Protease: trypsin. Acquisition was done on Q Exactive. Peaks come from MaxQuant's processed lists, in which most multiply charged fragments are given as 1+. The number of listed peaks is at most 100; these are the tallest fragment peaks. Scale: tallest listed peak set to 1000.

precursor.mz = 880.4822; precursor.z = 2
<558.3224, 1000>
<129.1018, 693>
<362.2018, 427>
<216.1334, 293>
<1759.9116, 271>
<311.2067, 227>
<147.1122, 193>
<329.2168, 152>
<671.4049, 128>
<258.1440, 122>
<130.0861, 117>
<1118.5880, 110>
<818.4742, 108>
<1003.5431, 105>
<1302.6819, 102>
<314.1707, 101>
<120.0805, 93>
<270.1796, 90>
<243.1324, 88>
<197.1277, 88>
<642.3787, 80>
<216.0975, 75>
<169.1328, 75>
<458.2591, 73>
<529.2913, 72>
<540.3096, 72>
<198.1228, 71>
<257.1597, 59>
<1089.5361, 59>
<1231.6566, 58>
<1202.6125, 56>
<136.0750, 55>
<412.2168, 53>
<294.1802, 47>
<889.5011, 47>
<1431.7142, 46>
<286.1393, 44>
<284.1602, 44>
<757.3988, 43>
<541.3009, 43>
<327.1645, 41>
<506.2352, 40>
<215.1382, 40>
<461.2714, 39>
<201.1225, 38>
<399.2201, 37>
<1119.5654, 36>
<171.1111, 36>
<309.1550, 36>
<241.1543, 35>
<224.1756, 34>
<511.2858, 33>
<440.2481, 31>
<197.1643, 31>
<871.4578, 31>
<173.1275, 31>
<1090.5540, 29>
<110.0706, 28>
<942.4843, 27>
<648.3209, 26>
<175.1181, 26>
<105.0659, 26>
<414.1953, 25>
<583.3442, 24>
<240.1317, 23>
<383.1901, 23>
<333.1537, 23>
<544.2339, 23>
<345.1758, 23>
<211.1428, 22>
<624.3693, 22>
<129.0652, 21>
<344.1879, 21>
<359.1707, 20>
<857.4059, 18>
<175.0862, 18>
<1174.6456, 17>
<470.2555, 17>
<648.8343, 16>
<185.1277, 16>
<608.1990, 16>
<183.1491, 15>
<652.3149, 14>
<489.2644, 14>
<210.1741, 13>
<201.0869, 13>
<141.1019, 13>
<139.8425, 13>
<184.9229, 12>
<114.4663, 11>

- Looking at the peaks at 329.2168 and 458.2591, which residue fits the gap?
  A difference of 129.0423 is observed; it matches glutamate (E), residue mass 129.0426.

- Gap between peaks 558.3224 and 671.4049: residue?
  A residue mass of 113.0841, that of leucine or isoleucine (L/I), matches the observed gap of 113.0825.

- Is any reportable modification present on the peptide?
  Negative.

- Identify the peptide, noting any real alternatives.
  SKLEALDNAFLPVSQK
Estimated confidence: almost certain
Other possibilities: n/a

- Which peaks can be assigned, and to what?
  y5 = 558.3224, y1-H2O = 129.1018, y3 = 362.2018, b2 = 216.1334, b3-H2O = 311.2067, y1 = 147.1122, b3 = 329.2168, y6 = 671.4049, y2-NH3 = 258.1440, y1-NH3 = 130.0861, y10 = 1118.5880, y7 = 818.4742, y9 = 1003.5431, y12 = 1302.6819, int(LEA) = 314.1707, imm F = 120.0805, int(LE) = 243.1324, int(PV) = 197.1277, b6 = 642.3787, int(SQ) = 216.0975, int(PV-CO) = 169.1328, b4 = 458.2591, b5 = 529.2913, y5-H2O = 540.3096, b2-H2O = 198.1228, y2-H2O = 257.1597, b10 = 1089.5361, y11 = 1231.6566, int(PVSQ) = 412.2168, y8 = 889.5011, int(PVS) = 284.1602, b7 = 757.3988, y5-NH3 = 541.3009, int(LE-CO) = 215.1382, y4 = 461.2714, b5-H2O = 511.2858, b4-H2O = 440.2481, b8 = 871.4578, b9 = 942.4843, int(ALDN) = 414.1953, int(NAF) = 333.1537, y3-NH3 = 345.1758, int(LP) = 211.1428, b6-H2O = 624.3693, y3-H2O = 344.1879, int(AL) = 185.1277, int(LP-CO) = 183.1491, int(EA) = 201.0869

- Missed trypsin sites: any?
  Cleavage did not occur after K2; the total is 1.

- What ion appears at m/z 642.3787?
  The annotation at m/z 642.3787 is b6, which stands for the first 6 residues (SKLEAL), charge 1+.